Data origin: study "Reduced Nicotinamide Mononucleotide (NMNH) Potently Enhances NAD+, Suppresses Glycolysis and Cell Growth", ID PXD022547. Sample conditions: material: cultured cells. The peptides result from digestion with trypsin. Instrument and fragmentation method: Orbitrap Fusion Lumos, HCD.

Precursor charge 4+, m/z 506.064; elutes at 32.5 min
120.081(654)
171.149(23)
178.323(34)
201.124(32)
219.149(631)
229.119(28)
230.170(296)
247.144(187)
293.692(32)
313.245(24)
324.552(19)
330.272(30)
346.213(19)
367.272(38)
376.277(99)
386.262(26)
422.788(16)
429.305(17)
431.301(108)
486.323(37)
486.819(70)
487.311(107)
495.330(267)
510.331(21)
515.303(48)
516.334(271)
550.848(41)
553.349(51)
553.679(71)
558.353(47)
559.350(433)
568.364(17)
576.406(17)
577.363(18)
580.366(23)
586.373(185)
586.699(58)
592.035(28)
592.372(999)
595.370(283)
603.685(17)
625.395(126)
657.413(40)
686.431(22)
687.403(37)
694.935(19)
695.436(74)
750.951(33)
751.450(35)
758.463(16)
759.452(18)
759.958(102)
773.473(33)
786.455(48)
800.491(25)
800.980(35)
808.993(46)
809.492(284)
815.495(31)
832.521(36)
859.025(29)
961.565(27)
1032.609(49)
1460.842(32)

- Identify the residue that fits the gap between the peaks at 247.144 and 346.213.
  Measured gap 99.069 versus residue mass 99.068: a match to valine (V).

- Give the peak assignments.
  y9(3+) at 592.372, Imm-F at 120.081, a2 at 219.149, y8(3+) at 559.350, tag ion at 230.170, y6(2+) at 595.370, y7(3+) at 516.334, y4(2+) at 495.330, b2 at 247.144, VEK[TMT6plex] internal at 586.373, y10(3+) at 625.395, y3(2+) at 431.301, EK[TMT6plex] internal at 487.311, y1 at 376.277, y4-NH3(2+) at 486.819, y5-H2O(2+) at 550.848, VEK[TMT6plex]A internal at 657.413, y2(2+) at 367.272, QK[TMT6plex] internal at 486.323, b5 at 832.521, VE-CO internal at 201.124, b5-NH3 at 815.495, VE internal at 229.119, b3 at 346.213, K[TMT6plex]A internal at 429.305, VEK[TMT6plex]-H2O internal at 568.364, y3-NH3(2+) at 422.788

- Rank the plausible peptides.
  FVVEK[TMT6plex]AEQQK[TMT6plex]K[TMT6plex], probability 99%

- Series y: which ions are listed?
  y1, y2, y3, y4, y6, y7, y8, y9 and y10.

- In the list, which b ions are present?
  b2, b3 and b5.

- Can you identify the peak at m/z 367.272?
  The peak at m/z 367.272 comes from y2(2+), that is, the last 2 residues (KK), charge 2+.